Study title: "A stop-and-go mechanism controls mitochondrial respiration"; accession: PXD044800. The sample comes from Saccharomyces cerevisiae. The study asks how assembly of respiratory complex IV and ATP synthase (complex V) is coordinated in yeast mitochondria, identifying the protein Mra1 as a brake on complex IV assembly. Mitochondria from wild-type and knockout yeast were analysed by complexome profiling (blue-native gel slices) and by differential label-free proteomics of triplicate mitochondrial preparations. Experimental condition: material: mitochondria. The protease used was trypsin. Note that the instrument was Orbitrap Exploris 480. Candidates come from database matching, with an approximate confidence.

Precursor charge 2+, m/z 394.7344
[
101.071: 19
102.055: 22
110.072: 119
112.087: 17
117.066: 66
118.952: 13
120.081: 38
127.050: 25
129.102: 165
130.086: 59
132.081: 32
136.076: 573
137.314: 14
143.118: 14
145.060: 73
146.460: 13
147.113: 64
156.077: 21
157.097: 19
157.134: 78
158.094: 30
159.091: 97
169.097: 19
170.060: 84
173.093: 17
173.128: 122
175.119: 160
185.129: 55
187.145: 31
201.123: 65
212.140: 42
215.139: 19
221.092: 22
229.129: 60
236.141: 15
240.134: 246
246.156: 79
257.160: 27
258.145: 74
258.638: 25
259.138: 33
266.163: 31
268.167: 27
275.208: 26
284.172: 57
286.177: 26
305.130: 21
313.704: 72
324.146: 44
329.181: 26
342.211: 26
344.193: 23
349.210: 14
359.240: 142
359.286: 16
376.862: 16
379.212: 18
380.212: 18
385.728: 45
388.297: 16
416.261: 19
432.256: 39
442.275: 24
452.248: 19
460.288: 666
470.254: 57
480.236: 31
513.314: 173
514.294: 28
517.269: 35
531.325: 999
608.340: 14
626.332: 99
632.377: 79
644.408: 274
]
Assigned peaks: 175.119 y1 +R, 246.156 y2 +A, 359.240 y3 +L, 460.288 y4 +T, 531.325 y5 +A, 266.163 y5++, 644.408 y6 +L, 145.060 b2 +GS, 258.145 b3 +L, 329.181 b4 +A, 158.094 y1-NH3, 229.129 y2-NH3, 342.211 y3-NH3, 442.275 y4-H2O, 513.314 y5-H2O, 514.294 y5-NH3, 257.160 y5-H2O++, 313.704 y6-H2O++, 127.050 b2-H2O, 240.134 b3-H2O, 117.066 a2, 385.728 prec-H2O++, 157.134 int. LA-CO, 173.093 int. AT, 173.128 int. SL-CO, 185.129 int. LA, 187.145 int. TL-CO, 201.123 int. SL, 215.139 int. TL, 268.167 int. LAT-H2O, 286.177 int. LAT, 112.087 imm R-NH3
Hits:
* GSLATLAR | 99%
Modifications: none | Formula: C33H61N11O11 | Mass error: -1.2 ppm | Share of listed intensity explained: 64% | From protein: Mitochondrial carnitine carrier (CRC1, Q12289) | Organism: Saccharomyces cerevisiae | Measured neutral mass: 787.454 Da | Residues the ladder does not order: G1-S2